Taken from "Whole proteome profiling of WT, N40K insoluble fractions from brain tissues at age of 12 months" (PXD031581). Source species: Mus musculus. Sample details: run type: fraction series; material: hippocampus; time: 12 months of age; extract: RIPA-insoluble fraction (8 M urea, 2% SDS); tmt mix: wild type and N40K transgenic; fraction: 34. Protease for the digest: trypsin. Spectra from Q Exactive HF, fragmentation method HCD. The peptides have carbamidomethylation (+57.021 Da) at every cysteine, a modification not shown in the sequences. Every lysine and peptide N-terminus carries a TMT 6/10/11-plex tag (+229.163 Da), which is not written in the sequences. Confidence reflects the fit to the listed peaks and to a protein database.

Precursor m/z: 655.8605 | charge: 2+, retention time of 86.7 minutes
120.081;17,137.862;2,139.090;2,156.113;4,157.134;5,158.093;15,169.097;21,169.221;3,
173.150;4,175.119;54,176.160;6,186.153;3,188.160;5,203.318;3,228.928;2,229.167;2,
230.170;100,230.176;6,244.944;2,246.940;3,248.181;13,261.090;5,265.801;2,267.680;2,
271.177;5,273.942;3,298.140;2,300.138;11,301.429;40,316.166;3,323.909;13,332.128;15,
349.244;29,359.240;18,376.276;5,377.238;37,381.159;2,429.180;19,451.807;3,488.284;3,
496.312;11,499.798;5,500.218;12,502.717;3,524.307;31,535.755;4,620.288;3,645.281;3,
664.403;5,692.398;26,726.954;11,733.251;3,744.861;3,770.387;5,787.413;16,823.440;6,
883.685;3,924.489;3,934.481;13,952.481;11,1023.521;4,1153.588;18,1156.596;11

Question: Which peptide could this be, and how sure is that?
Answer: FFPAMEALR (0.99)

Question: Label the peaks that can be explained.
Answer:
  120.081 imm(F)
  158.093 y1-17
  169.097 int(PA)
  175.119 y1
  230.170 intact tag
  261.090 int(ME)
  271.177 y2-17
  300.138 int(PAM)
  316.166 int(FPA)
  332.128 int(AME)
  349.244 a1
  359.240 y3
  377.238 b1
  429.180 int(PAME)
  488.284 y4
  496.312 a2
  500.218 int(PAMEA)
  524.307 b2
  664.403 a4
  692.398 b4
  770.387 y7-17
  787.413 y7
  823.440 b5
  924.489 a6
  934.481 y8
  952.481 b6
  1023.521 b7